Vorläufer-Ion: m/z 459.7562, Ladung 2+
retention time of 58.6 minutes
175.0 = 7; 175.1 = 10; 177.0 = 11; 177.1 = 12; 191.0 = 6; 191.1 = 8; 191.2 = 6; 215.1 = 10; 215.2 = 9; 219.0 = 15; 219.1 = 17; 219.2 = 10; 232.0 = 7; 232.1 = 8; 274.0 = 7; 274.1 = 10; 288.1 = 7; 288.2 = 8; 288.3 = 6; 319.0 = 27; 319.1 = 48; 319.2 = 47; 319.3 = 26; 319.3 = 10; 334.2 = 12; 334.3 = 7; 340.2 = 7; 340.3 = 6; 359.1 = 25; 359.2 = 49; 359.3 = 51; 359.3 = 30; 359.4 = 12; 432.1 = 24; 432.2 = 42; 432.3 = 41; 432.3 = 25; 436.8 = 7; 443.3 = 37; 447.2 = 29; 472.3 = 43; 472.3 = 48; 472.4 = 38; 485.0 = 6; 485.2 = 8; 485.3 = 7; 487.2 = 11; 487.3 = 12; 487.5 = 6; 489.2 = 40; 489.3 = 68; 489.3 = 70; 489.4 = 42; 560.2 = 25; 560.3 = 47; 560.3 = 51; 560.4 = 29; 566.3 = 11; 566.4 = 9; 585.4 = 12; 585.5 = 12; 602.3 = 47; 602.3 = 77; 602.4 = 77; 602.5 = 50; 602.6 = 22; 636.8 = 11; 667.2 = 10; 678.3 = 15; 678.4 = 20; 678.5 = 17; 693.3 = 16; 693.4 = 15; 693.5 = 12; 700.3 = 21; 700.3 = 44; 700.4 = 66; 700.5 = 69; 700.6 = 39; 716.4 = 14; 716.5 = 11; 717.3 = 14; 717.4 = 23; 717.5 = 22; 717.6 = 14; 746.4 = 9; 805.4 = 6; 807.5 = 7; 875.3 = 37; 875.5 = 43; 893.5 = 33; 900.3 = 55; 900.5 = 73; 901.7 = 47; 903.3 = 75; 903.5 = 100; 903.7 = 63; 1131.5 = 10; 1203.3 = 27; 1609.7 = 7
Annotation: 700.5 is y6, 359.3 is y3, 560.3 is b5, 472.3 is y4, 447.2 is b4, 219.1 is b2, 716.4 is a7, 585.4 is y5, 334.2 is b3, 175.1 is y1, 191.1 is a2
Match: FADIIPSR
Confidence: 75%
Close rivals: something unlisted (confidence 25%)

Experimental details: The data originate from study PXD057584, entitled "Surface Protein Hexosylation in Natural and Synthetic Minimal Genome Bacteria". Species listed for the study: Mycoplasmoides genitalium G37 and Mycoplasma mycoides subsp. capri str. GM12. The sample: strain: JCVI-Syn3A; material: membrane-enriched cell fraction; genotype: synthetic minimal genome; medium: SP4 medium with 3 mg/mL maltose; time: stationary phase; extract: trypsin/Lys-C digest, C18 cleanup. Proteins were cut into peptides with trypsin. Instrument used: LTQ Orbitrap Velos Pro. Fragment m/z values are accurate only to about 0.5.